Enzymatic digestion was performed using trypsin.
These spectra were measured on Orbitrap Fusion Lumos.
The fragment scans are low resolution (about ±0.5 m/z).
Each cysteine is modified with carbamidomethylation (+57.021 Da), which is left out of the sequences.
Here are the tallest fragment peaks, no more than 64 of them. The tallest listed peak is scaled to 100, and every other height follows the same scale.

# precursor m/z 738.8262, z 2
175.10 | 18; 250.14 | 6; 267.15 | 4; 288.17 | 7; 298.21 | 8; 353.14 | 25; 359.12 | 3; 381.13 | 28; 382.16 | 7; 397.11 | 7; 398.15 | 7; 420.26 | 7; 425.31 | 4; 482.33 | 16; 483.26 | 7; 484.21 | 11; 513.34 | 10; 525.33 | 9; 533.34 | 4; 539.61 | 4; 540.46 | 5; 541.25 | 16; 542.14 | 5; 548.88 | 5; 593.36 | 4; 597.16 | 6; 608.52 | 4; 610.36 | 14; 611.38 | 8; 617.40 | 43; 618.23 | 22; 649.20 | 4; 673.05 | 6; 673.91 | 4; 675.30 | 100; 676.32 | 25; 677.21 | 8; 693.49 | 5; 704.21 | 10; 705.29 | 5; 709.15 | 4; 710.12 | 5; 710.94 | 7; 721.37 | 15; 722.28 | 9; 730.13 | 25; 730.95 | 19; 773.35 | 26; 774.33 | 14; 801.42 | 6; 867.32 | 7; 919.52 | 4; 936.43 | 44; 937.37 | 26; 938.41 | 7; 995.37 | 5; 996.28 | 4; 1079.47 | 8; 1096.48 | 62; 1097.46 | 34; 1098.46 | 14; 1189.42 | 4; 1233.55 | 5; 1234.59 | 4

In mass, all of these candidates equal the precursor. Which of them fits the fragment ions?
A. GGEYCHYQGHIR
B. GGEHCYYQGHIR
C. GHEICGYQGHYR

Answer: B
Per candidate, the matched b and y ions number 13 for A, 18 for B and 3 for C.

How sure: confident
Peaks accounted for:
175.10	y1+
288.17	y2+
353.14	a4+
381.13	b4+
382.16	b4+ isotope
425.31	y3+
482.33	y4+
541.25	b5+
542.14	b5+ isotope
548.88	y8++
593.36	y5-NH3+
610.36	y5+
617.40	y9++
704.21	b6+
705.29	b6+ isotope
730.13	p-H2O++
773.35	y6+
774.33	y6+ isotope
867.32	b7+
936.43	y7+
937.37	y7+ isotope
995.37	b8+
996.28	b8+ isotope
1079.47	y8-NH3+
1096.48	y8+
1097.46	y8+ isotope
1189.42	b10+
1233.55	y9+
1234.59	y9+ isotope